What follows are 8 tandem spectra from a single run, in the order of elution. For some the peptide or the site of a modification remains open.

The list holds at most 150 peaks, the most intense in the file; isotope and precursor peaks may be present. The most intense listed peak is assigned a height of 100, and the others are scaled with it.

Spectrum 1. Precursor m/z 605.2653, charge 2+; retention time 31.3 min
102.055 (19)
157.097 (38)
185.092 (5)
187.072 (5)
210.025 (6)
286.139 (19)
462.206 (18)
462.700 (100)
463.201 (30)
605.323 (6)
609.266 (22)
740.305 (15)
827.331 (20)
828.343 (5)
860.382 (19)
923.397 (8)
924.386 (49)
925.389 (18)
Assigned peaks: 609.266 is y5, 740.305 is y6, 827.331 is y7, 924.386 is y8, 462.700 is y8 2+, 157.097 is b2, 286.139 is b3, 185.092 is int(PS), 187.072 is int(GE), 102.055 is immonium E, 463.201 is y8 2+ isotope, 925.389 is y8 isotope
Candidate peptides:
- VGEPSMSAM[Oxidation]Q[Deamidated]R | 0.95
Mods: oxidation on M9 and deamidation on Q10
Precursor neutral mass: 1208.516 Da

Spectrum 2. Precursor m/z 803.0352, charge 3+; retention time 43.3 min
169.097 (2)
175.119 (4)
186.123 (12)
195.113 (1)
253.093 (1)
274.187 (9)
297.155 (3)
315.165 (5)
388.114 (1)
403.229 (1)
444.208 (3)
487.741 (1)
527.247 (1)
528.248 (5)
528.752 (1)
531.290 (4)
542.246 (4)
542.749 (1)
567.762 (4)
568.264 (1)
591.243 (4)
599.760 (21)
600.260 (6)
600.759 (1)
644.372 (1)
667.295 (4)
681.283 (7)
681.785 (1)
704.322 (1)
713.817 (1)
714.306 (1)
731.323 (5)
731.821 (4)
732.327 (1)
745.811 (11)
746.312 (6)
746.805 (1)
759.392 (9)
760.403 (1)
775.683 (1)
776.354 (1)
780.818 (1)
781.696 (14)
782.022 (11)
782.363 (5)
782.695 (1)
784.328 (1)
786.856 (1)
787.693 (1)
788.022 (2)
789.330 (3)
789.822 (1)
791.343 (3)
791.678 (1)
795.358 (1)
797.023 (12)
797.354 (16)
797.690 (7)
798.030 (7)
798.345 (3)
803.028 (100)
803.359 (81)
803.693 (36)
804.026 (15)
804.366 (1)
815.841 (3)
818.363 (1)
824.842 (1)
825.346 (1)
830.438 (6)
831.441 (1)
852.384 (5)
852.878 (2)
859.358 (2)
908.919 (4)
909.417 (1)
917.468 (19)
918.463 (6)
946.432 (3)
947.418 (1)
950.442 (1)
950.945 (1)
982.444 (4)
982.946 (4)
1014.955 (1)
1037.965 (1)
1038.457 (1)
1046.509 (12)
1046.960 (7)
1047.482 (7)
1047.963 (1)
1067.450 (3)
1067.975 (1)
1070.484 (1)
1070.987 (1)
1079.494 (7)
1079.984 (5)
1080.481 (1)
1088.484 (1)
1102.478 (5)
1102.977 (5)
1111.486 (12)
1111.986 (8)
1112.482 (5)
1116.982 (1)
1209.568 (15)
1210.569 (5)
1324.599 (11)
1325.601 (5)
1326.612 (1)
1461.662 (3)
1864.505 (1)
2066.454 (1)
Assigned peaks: 175.119 is y1, 274.187 is y2, 403.229 is y3, 531.290 is y4, 644.372 is y5, 759.392 is y6, 830.438 is y7, 917.468 is y8, 1046.509 is y9, 1209.568 is y10, 1324.599 is y11, 1461.662 is y12, 731.323 is y12 2+, 795.358 is y13 2+, 852.384 is y14 2+, 908.919 is y15 2+, 982.444 is y16 2+, 1046.960 is y17 2+, 1111.486 is y18 2+, 186.123 is b2, 315.165 is b3, 444.208 is b4, 591.243 is b5, 704.322 is b6, 818.363 is b7, 946.432 is b8, 542.246 is b9 2+, 599.760 is b10 2+, 681.283 is b11 2+, 745.811 is b12 2+, 789.330 is b13 2+, 824.842 is b14 2+, 1067.450 is b18 2+, 1116.982 is b19 2+, 786.856 is y13-NH3 2+, 950.442 is y16-CH4SO 2+, 1037.965 is y17-H2O 2+, 1102.478 is y18-H2O 2+, 169.097 is b2-NH3, 297.155 is b3-H2O, 527.247 is b5-CH4SO, 780.818 is b13-NH3 2+, 815.841 is b14-H2O 2+, 781.696 is precursor-CH4SO 3+, 797.023 is precursor-H2O 3+, 803.028 is precursor 3+, 253.093 is int(HD), 542.749 is b9 2+ isotope, 600.260 is b10 2+ isotope, 600.759 is b10 2+ 2nd isotope, 681.785 is b11 2+ isotope, 731.821 is y12 2+ isotope, 732.327 is y12 2+ 2nd isotope, 746.312 is b12 2+ isotope, 760.403 is y6 isotope, 797.354 is precursor-H2O 3+ isotope, 797.690 is precursor-H2O 3+ 2nd isotope, 798.030 is precursor-H2O 3+ 3rd isotope, 803.359 is precursor 3+ isotope, 803.693 is precursor 3+ 2nd isotope, 804.026 is precursor 3+ 3rd isotope, 825.346 is b14 2+ isotope, 831.441 is y7 isotope, 852.878 is y14 2+ isotope, 909.417 is y15 2+ isotope, 918.463 is y8 isotope, 950.945 is y16-CH4SO 2+ isotope, 982.946 is y16 2+ isotope, 1102.977 is y18-H2O 2+ isotope, 1111.986 is y18 2+ isotope, 1112.482 is y18 2+ 2nd isotope, 1210.569 is y10 isotope, 1325.601 is y11 isotope, 1326.612 is y11 2nd isotope
Candidate peptides:
- GKEEM[Oxidation]LNQHDYESAS[Formyl]LQEVR | 0.90
Mods: oxidation on M5 and formylation on S15
Precursor neutral mass: 2406.084 Da

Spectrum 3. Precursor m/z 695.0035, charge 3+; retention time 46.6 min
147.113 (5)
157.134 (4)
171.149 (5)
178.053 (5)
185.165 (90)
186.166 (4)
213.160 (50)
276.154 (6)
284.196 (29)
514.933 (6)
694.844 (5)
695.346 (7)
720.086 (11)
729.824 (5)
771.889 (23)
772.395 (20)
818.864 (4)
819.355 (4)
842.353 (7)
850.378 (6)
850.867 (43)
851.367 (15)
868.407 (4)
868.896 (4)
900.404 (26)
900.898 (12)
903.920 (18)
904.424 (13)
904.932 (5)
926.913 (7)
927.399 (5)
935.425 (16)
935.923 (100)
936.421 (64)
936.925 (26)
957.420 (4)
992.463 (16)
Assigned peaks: 147.113 is y1, 276.154 is y2, 957.420 is y7, 729.824 is y11 2+, 850.867 is y13 2+, 900.404 is y14 2+, 935.923 is y15 2+, 992.463 is y16 2+, 213.160 is b2, 284.196 is b3, 818.864 is y13-CH4SO 2+, 842.353 is y13-NH3 2+, 868.407 is y14-CH4SO 2+, 903.920 is y15-CH4SO 2+, 926.913 is y15-H2O 2+, 927.399 is y15-NH3 2+, 185.165 is a2, 186.166 is a2 isotope, 851.367 is y13 2+ isotope, 900.898 is y14 2+ isotope, 904.424 is y15-CH4SO 2+ isotope, 904.932 is y15-CH4SO 2+ 2nd isotope, 936.421 is y15 2+ isotope, 936.925 is y15 2+ 2nd isotope
Candidate peptides:
- VLAVNQEN[Deamidated]EKLM[Oxidation]EEYEK | 0.50
- VLAVN[Deamidated]QENEKLM[Oxidation]EEYEK | 0.25
- VLAVNQ[Deamidated]ENEKLM[Oxidation]EEYEK | 0.20
Too few site-determining ions to place the modification firmly.
Precursor neutral mass: 2081.989 Da

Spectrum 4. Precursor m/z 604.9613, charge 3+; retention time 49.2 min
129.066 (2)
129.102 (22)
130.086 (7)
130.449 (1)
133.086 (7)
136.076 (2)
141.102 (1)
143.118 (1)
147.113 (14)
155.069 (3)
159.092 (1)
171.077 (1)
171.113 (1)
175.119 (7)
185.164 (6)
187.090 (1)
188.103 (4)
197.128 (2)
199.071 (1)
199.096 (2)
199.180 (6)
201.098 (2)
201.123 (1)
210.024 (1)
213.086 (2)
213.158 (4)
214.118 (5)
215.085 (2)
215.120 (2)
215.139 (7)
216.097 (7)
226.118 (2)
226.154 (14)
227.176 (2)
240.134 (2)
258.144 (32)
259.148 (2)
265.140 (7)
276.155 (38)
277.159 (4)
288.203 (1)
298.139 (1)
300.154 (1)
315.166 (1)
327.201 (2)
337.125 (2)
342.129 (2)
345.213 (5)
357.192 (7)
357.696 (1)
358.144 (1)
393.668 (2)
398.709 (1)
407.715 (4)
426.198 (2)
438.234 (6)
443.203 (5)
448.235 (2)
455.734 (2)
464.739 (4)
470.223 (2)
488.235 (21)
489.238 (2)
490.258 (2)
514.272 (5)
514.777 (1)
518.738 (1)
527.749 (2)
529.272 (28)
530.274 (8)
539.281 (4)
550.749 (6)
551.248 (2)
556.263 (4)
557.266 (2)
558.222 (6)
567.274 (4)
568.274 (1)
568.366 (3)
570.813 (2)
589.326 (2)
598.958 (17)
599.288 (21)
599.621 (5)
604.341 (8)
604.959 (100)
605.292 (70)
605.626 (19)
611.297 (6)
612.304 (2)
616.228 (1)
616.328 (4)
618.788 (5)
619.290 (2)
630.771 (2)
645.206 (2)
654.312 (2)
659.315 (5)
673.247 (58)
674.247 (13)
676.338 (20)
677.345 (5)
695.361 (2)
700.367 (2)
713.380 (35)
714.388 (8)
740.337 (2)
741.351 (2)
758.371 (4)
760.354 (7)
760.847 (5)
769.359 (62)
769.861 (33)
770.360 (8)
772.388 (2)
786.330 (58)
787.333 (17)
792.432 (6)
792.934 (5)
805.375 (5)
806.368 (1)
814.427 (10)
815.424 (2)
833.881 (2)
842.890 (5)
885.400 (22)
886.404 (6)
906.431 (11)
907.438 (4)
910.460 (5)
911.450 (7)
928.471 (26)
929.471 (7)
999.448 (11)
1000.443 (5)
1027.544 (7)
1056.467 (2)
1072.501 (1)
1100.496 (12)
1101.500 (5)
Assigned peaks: 147.113 is y1, 276.155 is y2, 488.235 is y4, 616.328 is y5, 713.380 is y6, 357.192 is y6 2+, 814.427 is y7, 407.715 is y7 2+, 928.471 is y8, 464.739 is y8 2+, 1027.544 is y9, 514.272 is y9 2+, 570.813 is y10 2+, 358.144 is b3, 558.222 is b5, 673.247 is b6, 786.330 is b7, 885.400 is b8, 999.448 is b9, 1100.496 is b10, 769.359 is b14 2+, 833.881 is b15 2+, 129.102 is y1-H2O, 130.086 is y1-NH3, 258.144 is y2-H2O, 187.090 is y3-H2O 2+, 470.223 is y4-H2O, 300.154 is y5-NH3 2+, 398.709 is y7-H2O 2+, 910.460 is y8-H2O, 911.450 is y8-NH3, 455.734 is y8-H2O 2+, 197.128 is b2-CH4SO, 654.312 is b12-H2O 2+, 760.354 is b14-H2O 2+, 1072.501 is a10, 598.958 is precursor-H2O 3+, 599.288 is precursor-NH3 3+, 604.959 is precursor 3+, 185.164 is int(IV-CO), 188.103 is int(NT-CO), 213.086 is int(PD), 213.158 is int(IV), 214.118 is int(VN), 216.097 is int(NT), 226.154 is int(PK), 315.166 is int(VNT), 327.201 is int(IVN), 342.129 is int(PDE), 438.234 is int(PKPD), 567.274 is int(PKPDE), 215.120 is int(VN) isotope, 259.148 is y2-H2O isotope, 277.159 is y2 isotope, 357.696 is y6 2+ isotope, 489.238 is y4 isotope, 514.777 is y9 2+ isotope, 568.274 is int(PKPDE) isotope, 599.621 is precursor-NH3 3+ isotope, 605.292 is precursor 3+ isotope, 605.626 is precursor 3+ 2nd isotope, 674.247 is b6 isotope, 714.388 is y6 isotope, 769.861 is b14 2+ isotope, 770.360 is b14 2+ 2nd isotope, 787.333 is b7 isotope, 815.424 is y7 isotope, 886.404 is b8 isotope, 929.471 is y8 isotope, 1000.443 is b9 isotope, 1101.500 is b10 isotope
Candidate peptides:
- M[Oxidation]LD[Dehydrated]AEDIVNTPKPDEK | 0.55
- M[Oxidation]LDAED[Dehydrated]IVNTPKPDEK | 0.25
- M[Oxidation]LDAE[Dehydrated]DIVNTPKPDEK | 0.10
- another sequence or form | 0.10
Too few site-determining ions to place the modification firmly.
Precursor neutral mass: 1811.862 Da

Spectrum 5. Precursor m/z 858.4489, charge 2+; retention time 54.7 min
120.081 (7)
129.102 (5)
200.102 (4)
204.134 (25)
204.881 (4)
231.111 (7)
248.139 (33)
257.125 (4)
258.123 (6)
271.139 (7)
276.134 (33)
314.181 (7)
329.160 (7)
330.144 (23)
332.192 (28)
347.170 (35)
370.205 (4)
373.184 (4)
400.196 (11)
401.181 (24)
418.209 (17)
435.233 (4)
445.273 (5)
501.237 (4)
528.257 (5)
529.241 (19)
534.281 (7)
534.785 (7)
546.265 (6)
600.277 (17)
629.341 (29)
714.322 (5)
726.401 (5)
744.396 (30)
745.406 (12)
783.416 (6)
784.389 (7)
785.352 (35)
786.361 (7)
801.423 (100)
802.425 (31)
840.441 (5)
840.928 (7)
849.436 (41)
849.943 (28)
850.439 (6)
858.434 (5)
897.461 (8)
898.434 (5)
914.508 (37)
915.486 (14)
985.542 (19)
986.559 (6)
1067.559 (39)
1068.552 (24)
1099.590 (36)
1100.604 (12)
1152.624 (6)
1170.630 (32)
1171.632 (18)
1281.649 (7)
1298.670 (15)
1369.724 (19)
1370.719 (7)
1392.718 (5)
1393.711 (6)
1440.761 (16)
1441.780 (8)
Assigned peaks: 204.134 is y2, 332.192 is y3, 445.273 is y4, 744.396 is y6, 801.423 is y7, 914.508 is y8, 985.542 is y9, 1099.590 is y10, 1170.630 is y11, 1298.670 is y12, 1369.724 is y13, 1440.761 is y14, 276.134 is b2, 347.170 is b3, 418.209 is b4, 546.265 is b5, 129.102 is y1-H2O, 314.181 is y3-H2O, 784.389 is y7-NH3, 1281.649 is y12-NH3, 258.123 is b2-H2O, 329.160 is b3-H2O, 330.144 is b3-NH3, 400.196 is b4-H2O, 401.181 is b4-NH3, 528.257 is b5-H2O, 529.241 is b5-NH3, 600.277 is b6-NH3, 714.322 is b7-NH3, 785.352 is b8-NH3, 897.461 is b9-H2O, 898.434 is b9-NH3, 248.139 is a2, 849.436 is precursor-H2O 2+, 200.102 is int(AQ), 257.125 is int(ANA), 271.139 is int(AAQ), 370.205 is int(ANAI), 120.081 is immonium F, 745.406 is y6 isotope, 786.361 is b8-NH3 isotope, 802.425 is y7 isotope, 849.943 is precursor-H2O 2+ isotope, 850.439 is precursor-H2O 2+ 2nd isotope, 1171.632 is y11 isotope, 1370.719 is y13 isotope
Candidate peptides:
- QFAAQANAIGPW[Oxidation]IQGK | 0.65
- QFAAQANAIGP[Oxidation]WIQGK | 0.05
- another sequence or form | 0.30
Too few site-determining ions to place the modification firmly.
Precursor neutral mass: 1714.883 Da

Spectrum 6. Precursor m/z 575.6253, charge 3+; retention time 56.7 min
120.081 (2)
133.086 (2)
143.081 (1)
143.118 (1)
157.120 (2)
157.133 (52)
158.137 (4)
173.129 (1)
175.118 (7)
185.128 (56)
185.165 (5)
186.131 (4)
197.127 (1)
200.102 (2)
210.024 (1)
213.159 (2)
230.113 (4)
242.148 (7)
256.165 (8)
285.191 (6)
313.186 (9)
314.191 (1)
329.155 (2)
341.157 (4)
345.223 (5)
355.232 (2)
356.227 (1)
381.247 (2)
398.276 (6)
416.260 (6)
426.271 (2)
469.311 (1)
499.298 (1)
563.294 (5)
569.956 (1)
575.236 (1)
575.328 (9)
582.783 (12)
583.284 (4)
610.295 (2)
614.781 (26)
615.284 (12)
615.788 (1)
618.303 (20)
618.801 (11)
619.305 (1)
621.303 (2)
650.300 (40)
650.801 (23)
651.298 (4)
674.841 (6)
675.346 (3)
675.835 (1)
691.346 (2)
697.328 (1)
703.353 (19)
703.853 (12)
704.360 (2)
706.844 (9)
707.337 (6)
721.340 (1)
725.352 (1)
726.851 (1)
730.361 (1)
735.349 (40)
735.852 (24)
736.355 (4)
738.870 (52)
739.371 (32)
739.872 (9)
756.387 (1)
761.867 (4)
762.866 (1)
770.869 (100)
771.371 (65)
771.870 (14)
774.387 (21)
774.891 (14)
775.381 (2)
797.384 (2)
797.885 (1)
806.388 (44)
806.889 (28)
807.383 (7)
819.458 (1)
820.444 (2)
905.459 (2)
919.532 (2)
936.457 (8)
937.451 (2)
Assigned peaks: 175.118 is y1, 345.223 is y3, 416.260 is y4, 563.294 is y5, 691.346 is y6, 614.781 is y11 2+, 650.300 is y12 2+, 706.844 is y13 2+, 735.349 is y14 2+, 770.869 is y15 2+, 806.388 is y16 2+, 185.128 is b2, 256.165 is b3, 313.186 is b4, 426.271 is b5, 905.459 is b10, 499.298 is y5-CH4SO, 582.783 is y11-CH4SO 2+, 618.303 is y12-CH4SO 2+, 674.841 is y13-CH4SO 2+, 703.353 is y14-CH4SO 2+, 738.870 is y15-CH4SO 2+, 761.867 is y15-H2O 2+, 774.387 is y16-CH4SO 2+, 797.384 is y16-H2O 2+, 157.133 is a2, 285.191 is a4, 398.276 is a5, 143.081 is int(AA), 200.102 is int(AAG), 242.148 is int(AGL), 158.137 is a2 isotope, 186.131 is b2 isotope, 314.191 is b4 isotope, 583.284 is y11-CH4SO 2+ isotope, 615.284 is y11 2+ isotope, 615.788 is y11 2+ 2nd isotope, 618.801 is y12-CH4SO 2+ isotope, 619.305 is y12-CH4SO 2+ 2nd isotope, 650.801 is y12 2+ isotope, 651.298 is y12 2+ 2nd isotope, 675.346 is y13-CH4SO 2+ isotope, 703.853 is y14-CH4SO 2+ isotope, 704.360 is y14-CH4SO 2+ 2nd isotope, 735.852 is y14 2+ isotope, 736.355 is y14 2+ 2nd isotope, 739.371 is y15-CH4SO 2+ isotope, 739.872 is y15-CH4SO 2+ 2nd isotope, 771.371 is y15 2+ isotope, 771.870 is y15 2+ 2nd isotope, 774.891 is y16-CH4SO 2+ isotope, 797.885 is y16-H2O 2+ isotope, 806.889 is y16 2+ isotope
Candidate peptides:
- LAAGLAGSLEEQM[Oxidation]AGLR with a sodium ion in place of a proton (+21.982 Da) (unlocalised) | 0.90
Precursor neutral mass: 1723.854 Da

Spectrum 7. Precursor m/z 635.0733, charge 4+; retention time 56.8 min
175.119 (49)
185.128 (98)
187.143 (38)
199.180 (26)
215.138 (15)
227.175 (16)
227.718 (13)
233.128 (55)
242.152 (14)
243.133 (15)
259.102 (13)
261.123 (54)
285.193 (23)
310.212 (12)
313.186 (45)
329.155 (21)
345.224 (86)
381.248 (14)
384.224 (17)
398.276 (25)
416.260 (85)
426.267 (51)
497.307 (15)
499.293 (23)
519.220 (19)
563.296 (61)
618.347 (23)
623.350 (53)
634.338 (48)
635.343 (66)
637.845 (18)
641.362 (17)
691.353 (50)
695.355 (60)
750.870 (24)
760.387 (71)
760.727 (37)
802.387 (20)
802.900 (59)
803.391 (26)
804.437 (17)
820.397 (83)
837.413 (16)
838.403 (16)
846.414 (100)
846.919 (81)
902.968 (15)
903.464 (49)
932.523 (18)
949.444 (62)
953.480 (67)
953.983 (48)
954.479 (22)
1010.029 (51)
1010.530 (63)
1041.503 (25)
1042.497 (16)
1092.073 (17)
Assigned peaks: 618.347 is y5, 804.437 is y6, 932.523 is y7, 637.845 is y10 2+, 695.355 is y11 2+, 802.900 is y13 2+, 846.414 is y14 2+, 902.968 is y15 2+, 953.480 is y16 2+, 1010.029 is y17 2+, 760.387 is y19 3+, 259.102 is b3, 519.220 is b5, 750.870 is y12-NH3 2+, 837.413 is y14-H2O 2+, 760.727 is y19 3+ isotope, 846.919 is y14 2+ isotope, 953.983 is y16 2+ isotope, 954.479 is y16 2+ 2nd isotope, 1010.530 is y17 2+ isotope
Candidate peptides:
- SGNPYITLSSQDINN[Deamidated]KWDTVRK | 0.60
- SGNPYITLSSQDIN[Deamidated]NKWDTVRK | 0.40
Too few site-determining ions to place the modification firmly.
Precursor neutral mass: 2536.264 Da

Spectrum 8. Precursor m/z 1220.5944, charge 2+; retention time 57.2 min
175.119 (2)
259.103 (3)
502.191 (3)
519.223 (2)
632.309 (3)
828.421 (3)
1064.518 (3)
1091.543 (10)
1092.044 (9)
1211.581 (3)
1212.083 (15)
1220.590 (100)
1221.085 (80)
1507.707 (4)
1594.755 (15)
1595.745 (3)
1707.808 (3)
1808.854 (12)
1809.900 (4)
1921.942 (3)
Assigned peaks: 175.119 is y1, 1064.518 is y8, 1507.707 is y12, 1594.755 is y13, 1707.808 is y14, 1808.854 is y15, 1921.942 is y16, 1091.543 is y18 2+, 259.103 is b3, 519.223 is b5, 632.309 is b6, 502.191 is b5-NH3, 828.421 is b8-H2O, 1211.581 is precursor-H2O 2+, 1212.083 is precursor-NH3 2+, 1220.590 is precursor 2+, 1092.044 is y18 2+ isotope, 1221.085 is precursor 2+ isotope, 1595.745 is y13 isotope
Candidate peptides:
- SGNPYITLSSQDINNKW[Dioxidation]DTVR | 0.30
- another sequence or form | 0.70
Precursor neutral mass: 2439.174 Da

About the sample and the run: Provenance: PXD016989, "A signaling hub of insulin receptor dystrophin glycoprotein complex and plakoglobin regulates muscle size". In terms of species, the sample is from Mus musculus. Anion exchange (Resource Q) peak fraction of mouse muscle plakoglobin complexes; SDS-PAGE, in-gel reduction, carbamidomethylation, trypsin digestion; C18 reverse-phase nanoLC, Q Exactive Plus, positive mode, top-10 HCD. Protease used: trypsin. MS2 fragmentation method: HCD.